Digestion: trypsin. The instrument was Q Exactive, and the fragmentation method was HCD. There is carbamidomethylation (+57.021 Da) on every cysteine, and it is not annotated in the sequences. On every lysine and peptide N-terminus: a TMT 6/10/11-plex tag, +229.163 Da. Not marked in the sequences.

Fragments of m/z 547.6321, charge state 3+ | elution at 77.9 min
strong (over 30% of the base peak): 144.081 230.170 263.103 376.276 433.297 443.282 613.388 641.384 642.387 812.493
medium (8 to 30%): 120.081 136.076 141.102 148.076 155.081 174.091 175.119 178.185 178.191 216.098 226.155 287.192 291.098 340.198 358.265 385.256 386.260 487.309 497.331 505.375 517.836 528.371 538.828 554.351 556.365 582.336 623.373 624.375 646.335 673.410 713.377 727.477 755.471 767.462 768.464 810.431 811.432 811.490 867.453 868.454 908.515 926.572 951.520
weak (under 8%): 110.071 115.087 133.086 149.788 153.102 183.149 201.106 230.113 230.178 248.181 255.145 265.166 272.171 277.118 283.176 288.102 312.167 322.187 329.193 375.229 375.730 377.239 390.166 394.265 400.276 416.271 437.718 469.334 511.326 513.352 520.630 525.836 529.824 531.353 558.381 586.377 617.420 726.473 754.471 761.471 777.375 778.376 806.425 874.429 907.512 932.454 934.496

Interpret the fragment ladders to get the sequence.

Since the precursor at m/z 547.6321 has charge 3+, its neutral mass is 1639.874 Da.

y ions in order from the C-terminus, measured from water plus a proton (19.018):
y1 175.119: +156.101 = R
y2 272.171: +97.052 = P
y3 329.193: +57.022 = G
y 646.335: +317.142 = residues left unassigned
y 777.375: +131.040 = M
y 874.429: +97.054 = P
Interval from the last y ion to the full peptide (MH+): 766.45 = residues left unassigned

b ladder from the N-terminus, baseline proton = 1.007:
b1 287.192: +286.185 = G with the terminal +229.16
b2 386.260: +99.068 = V
b3 443.282: +57.022 = G
b4 556.365: +113.083 = L/I
b5 613.388: +57.023 = G
b7 767.462: +154.074 = a gap, perhaps G + P

So far the sequence reads GVGLG(154.074 Da)PM(317.142 Da)GPR, with masses in place of the unread parts. L = Leu or Ile.

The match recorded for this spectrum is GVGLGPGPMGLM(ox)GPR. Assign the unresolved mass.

154.074: PG, 154.074 by calculation
317.142: GLM(ox), 317.141 by calculation
Calculated mass 1639.874 Da; observed 1639.874 Da.

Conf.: fairly high, 95%
Annotated peaks:
- 175.119: y1
- 230.170: cleaved tag
- 255.145: y2-NH3
- 272.171: y2
- 287.192: b1
- 312.167: y3-NH3
- 329.193: y3
- 358.265: a2
- 386.260: b2
- 437.718: y8^2
- 443.282: b3
- 528.371: a4
- 556.365: b4
- 582.336: y6-CH4SO
- 613.388: b5
- 646.335: y6
- 713.377: y7-CH4SO
- 767.462: b7
- 777.375: y7
- 810.431: y8-CH4SO
- 867.453: y9-CH4SO
- 874.429: y8